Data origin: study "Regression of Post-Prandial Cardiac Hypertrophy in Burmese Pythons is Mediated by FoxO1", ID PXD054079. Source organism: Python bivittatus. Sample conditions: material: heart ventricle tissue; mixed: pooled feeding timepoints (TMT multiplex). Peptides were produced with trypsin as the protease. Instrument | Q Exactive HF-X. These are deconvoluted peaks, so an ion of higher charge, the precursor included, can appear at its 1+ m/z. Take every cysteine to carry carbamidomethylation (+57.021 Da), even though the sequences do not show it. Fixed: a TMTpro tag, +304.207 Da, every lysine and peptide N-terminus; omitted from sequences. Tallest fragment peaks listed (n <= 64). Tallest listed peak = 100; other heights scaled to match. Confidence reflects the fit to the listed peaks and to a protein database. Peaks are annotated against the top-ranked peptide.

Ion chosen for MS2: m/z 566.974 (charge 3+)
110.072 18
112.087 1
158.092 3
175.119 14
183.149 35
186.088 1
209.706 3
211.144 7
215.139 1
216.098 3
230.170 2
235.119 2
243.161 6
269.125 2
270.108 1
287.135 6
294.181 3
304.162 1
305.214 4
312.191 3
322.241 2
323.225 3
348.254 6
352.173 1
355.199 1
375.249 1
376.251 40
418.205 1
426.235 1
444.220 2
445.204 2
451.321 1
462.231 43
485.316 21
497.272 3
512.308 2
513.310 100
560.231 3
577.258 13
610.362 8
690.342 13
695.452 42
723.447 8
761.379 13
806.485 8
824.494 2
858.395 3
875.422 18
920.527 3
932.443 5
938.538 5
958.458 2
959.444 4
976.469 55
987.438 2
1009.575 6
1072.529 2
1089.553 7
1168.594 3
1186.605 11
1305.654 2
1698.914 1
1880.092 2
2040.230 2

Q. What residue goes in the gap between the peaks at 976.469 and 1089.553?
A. It works out to 113.084, which fits leucine or isoleucine (L/I) (residue mass 113.084).

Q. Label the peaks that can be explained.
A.
* 175.119 = y1
* 304.162 = y2
* 462.231 = y4
* 577.258 = y5
* 690.342 = y6
* 761.379 = y7
* 875.422 = y8
* 976.469 = y9
* 1089.553 = y10
* 1186.605 = y11
* 376.251 = b1
* 513.310 = b2
* 610.362 = b3
* 723.447 = b4
* 824.494 = b5
* 938.538 = b6
* 1009.575 = b7
* 158.092 = y1-NH3
* 287.135 = y2-NH3
* 444.220 = y4-H2O
* 445.204 = y4-NH3
* 560.231 = y5-NH3
* 858.395 = y8-NH3
* 958.458 = y9-H2O
* 959.444 = y9-NH3
* 1072.529 = y10-NH3
* 1168.594 = y11-H2O
* 1305.654 = y12-H2O
* 806.485 = b5-H2O
* 920.527 = b6-H2O
* 348.254 = a1
* 485.316 = a2
* 695.452 = a4
* 1698.914 = prec
* 183.149 = PI-CO internal
* 186.088 = NA internal
* 211.144 = PI internal
* 215.139 = IT internal
* 216.098 = TN internal
* 235.119 = HP internal
* 294.181 = PIT-H2O internal
* 312.191 = PIT internal
* 426.235 = PITN internal
* 497.272 = PITNA internal
* 110.072 = Imm-H
* 112.087 = Imm-R-NH3
* 305.214 = whole tag

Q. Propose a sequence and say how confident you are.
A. {"AHPITNAIDGTER": 0.99}

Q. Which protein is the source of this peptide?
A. Laminin subunit alpha-5-like (LOC103052526, A0A9F5J3R0), residues 75 to 87.